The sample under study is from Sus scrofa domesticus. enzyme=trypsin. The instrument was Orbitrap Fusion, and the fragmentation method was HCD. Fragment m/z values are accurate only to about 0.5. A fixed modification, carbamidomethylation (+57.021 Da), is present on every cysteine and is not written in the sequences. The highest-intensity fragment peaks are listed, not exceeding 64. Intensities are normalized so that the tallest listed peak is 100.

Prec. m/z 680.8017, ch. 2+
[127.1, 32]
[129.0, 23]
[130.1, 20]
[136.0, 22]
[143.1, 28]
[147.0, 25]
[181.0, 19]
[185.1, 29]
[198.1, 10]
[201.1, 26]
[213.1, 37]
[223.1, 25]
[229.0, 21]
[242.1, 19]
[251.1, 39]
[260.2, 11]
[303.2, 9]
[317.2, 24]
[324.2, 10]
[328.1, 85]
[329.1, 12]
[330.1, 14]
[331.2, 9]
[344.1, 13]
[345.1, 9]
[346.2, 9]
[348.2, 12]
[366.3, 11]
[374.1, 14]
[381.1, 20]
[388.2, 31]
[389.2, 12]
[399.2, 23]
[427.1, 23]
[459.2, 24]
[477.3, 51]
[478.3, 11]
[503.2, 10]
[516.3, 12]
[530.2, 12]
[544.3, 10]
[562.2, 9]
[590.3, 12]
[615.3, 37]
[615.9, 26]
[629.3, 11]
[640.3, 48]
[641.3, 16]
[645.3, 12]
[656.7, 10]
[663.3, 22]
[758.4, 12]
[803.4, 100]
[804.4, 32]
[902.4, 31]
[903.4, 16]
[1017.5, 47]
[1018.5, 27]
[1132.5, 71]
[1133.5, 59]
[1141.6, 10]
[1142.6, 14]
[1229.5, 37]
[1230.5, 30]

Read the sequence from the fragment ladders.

The neutral mass calculated from the precursor m/z 680.8017 and charge 2+ is 1359.589 Da.

Starting from water plus a proton (19.018), the y series reads from the C-terminus:
y1 147.0: +128.0 = K/Q
y2 260.2: +113.2 = L/I
y3 317.2: +57.0 = G
y4 477.3: +160.1 = C(+57.02)
y5 640.3: +163.0 = Y
y6 803.4: +163.1 = Y
y7 902.4: +99.0 = V
y8 1017.5: +115.1 = D
y9 1132.5: +115.0 = D
y10 1229.5: +97.0 = P
Beyond the last y ion, up to the whole peptide (MH+): 131.1 = M

Take a proton (1.007) as the start and read the b series from the N-terminus:
b2 229.0: +228.0 = a gap that may be D + L/I, or E + V, or M + P, or N + N (this step gives no order)
b3 344.1: +115.1 = D
b4 459.2: +115.1 = D

Result: MPDDVYYCGIK, 1359.584 Da (calculated). The masses do not tell L from I or K from Q, so that choice is not read from the ladders.

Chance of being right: 0.99
Assigned peaks: y(1)-H2O 129.0, imm(Y) 136.0, y(1) 147.0, a(2) 201.1, b(2) 229.0, y(2)-H2O 242.1, y(2) 260.2, y(3) 317.2, b(3) 344.1, b(4) 459.2, y(4) 477.3, y(4) iso1 478.3, a(5) 530.2, y(10)^2 615.3, y(5) 640.3, y(5) iso1 641.3, y(6) 803.4, y(6) iso1 804.4, y(7) 902.4, y(7) iso1 903.4, y(8) 1017.5, y(8) iso1 1018.5, y(9) 1132.5, y(9) iso1 1133.5, y(10) 1229.5, y(10) iso1 1230.5